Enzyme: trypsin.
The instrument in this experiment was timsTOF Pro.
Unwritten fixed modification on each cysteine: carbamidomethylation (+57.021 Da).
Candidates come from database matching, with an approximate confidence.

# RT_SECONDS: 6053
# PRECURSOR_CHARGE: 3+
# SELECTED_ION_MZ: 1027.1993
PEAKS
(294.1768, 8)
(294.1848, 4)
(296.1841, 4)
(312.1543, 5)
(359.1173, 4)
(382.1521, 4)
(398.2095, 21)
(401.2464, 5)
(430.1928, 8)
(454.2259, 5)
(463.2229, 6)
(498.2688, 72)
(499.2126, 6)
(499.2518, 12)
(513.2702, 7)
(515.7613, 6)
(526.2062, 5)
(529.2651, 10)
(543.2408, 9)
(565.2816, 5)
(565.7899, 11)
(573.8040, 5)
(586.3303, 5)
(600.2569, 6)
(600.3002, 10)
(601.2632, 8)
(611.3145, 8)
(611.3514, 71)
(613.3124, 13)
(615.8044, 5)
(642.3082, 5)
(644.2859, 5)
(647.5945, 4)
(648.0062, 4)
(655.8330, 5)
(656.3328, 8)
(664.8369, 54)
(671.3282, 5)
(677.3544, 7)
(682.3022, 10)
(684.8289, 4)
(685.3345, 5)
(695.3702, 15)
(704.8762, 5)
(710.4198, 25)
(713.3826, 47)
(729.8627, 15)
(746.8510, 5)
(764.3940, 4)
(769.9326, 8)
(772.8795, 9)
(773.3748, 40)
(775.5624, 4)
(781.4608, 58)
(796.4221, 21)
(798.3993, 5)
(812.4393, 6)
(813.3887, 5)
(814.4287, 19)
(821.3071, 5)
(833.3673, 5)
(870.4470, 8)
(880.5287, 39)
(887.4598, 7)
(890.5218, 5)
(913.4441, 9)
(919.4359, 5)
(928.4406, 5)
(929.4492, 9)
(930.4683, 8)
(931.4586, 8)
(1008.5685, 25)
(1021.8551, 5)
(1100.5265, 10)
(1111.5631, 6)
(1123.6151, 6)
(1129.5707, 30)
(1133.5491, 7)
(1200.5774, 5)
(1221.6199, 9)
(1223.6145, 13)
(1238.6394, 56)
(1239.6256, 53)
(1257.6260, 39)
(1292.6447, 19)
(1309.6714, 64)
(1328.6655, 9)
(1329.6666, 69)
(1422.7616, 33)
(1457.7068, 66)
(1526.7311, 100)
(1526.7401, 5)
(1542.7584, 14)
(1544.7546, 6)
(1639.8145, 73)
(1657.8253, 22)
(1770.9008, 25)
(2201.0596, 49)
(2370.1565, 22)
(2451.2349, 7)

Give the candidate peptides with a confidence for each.
- TGPAATTLTDVTQAESLIADNEVAVIGFFK (99%)

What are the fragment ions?
1526.7311 [b16-H2O]; 1639.8145 [b17-H2O]; 498.2688 [y4]; 611.3514 [y5]; 1457.7068 [b15]; 1309.6714 [y12]; 781.4608 [y7]; 1238.6394 [y11]; 1239.6256 [b13-H2O]; 713.3826 [b8]; 880.5287 [y8]; 1257.6260 [b13]; 1422.7616 [y13]; 1129.5707 [b12]; 710.4198 [y6]; 1770.9008 [b18]; 1657.8253 [b17]; 2370.1565 [b24]; 796.4221 [b9-H2O]; 398.2095 [b5]; 814.4287 [b9]; 1292.6447 [y12-NH3]; 695.3702 [b8-H2O]; 499.2518 [b6]; 600.3002 [b7]; 929.4492 [b10]; 1328.6655 [b14]; 1221.6199 [y11-NH3]; 430.1928 [int. TQAE]; 611.3145 [y11-NH3++]; 2451.2349 [b25-H2O]; 1544.7546 [b16]; 1111.5631 [b12-H2O]; 1123.6151 [y10]; 294.1848 [y2]; 359.1173 [int. DNE]